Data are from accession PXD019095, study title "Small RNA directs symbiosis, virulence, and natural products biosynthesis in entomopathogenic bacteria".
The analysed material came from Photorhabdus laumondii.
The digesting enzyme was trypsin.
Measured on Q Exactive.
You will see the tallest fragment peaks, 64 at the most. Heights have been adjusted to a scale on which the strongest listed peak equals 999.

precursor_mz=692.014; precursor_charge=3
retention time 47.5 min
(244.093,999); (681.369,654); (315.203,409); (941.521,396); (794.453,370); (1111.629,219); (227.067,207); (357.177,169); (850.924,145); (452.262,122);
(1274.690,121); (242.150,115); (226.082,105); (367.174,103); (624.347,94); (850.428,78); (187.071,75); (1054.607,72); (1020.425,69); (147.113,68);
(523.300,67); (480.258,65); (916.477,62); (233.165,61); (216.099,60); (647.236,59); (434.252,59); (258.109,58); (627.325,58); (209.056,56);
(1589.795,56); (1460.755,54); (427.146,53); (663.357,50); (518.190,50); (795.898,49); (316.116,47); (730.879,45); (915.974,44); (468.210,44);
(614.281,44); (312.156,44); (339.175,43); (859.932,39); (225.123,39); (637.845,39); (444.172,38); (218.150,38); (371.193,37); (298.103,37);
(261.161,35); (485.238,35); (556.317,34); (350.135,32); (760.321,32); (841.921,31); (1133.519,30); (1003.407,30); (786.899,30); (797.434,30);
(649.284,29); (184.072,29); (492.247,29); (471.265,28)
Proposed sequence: DQLQEGEYGLFLGTAHPAK (confidence 99%)
Mods: none
Formula: C93H140N24O30
Calculated monoisotopic mass: 2073.0167 Da
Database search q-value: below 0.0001
Protein's organism: Photorhabdus laumondii
Observed mass: 2073.020 Da
Annotation: 147.113 = y1; 187.071 = int EG; 216.099 = a2; 218.150 = y2; 226.082 = b2-H2O; 227.067 = b2-NH3; 233.165 = int LF-CO; 242.150 = int QL; 244.093 = b2; 258.109 = int QE; 261.161 = int LF; 298.103 = int EGE-H2O; 315.203 = y3; 316.116 = int EGE; 350.135 = int GEY; 357.177 = b3; 367.174 = int GTAH; 371.193 = int LQE; 434.252 = y4-H2O; 444.172 = int QEGE; 452.262 = y4; 468.210 = b4-NH3; 471.265 = y9++; 485.238 = b4; 523.300 = y5; 556.317 = y11++; 614.281 = b5; 624.347 = y6; 637.845 = y12++; 663.357 = y7-H2O; 681.369 = y7; 730.879 = y14++; 794.453 = y8; 850.428 = y16-H2O++; 850.924 = y16-NH3++; 915.974 = y17++; 916.477 = y17++ isotope; 941.521 = y9; 1003.407 = b9-NH3; 1020.425 = b9; 1054.607 = y10; 1111.629 = y11; 1133.519 = b10; 1274.690 = y12; 1460.755 = y14; 1589.795 = y15